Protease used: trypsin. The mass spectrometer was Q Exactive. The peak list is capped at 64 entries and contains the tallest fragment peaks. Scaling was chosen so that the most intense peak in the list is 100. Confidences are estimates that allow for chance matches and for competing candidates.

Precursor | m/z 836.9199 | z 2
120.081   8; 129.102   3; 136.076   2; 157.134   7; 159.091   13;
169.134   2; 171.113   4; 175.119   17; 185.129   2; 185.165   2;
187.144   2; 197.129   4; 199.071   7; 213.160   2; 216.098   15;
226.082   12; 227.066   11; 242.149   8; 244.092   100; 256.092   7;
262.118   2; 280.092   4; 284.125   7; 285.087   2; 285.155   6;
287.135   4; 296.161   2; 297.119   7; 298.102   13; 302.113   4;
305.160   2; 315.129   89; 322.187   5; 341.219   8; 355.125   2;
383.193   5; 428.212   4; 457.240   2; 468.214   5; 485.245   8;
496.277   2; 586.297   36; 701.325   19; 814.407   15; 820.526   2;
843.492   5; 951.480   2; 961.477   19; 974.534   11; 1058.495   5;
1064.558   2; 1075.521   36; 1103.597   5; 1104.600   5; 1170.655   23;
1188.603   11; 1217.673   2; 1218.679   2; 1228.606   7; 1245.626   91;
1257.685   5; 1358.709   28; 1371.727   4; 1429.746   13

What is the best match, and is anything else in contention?
NEAIGLNFIDTYFR - 99%

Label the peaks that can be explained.
175.119 [y1], 322.187 [y2], 586.297 [y4], 701.325 [y5], 814.407 [y6], 961.477 [y7], 1075.521 [y8], 1245.626 [y10], 1358.709 [y11], 1429.746 [y12], 244.092 [b2], 315.129 [b3], 428.212 [b4], 305.160 [y2-NH3], 1058.495 [y8-NH3], 1228.606 [y10-NH3], 226.082 [b2-H2O], 227.066 [b2-NH3], 297.119 [b3-H2O], 298.102 [b3-NH3], 468.214 [b5-NH3], 216.098 [a2], 287.135 [a3], 157.134 [int AI-CO], 171.113 [int IG], 185.129 [int AI], 242.149 [int AIG], 262.118 [int NF], 285.155 [int GLN], 120.081 [imm(F)], 136.076 [imm(Y)]

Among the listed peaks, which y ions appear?
y1, y2, y4, y5, y6, y7, y8, y10, y11 and y12.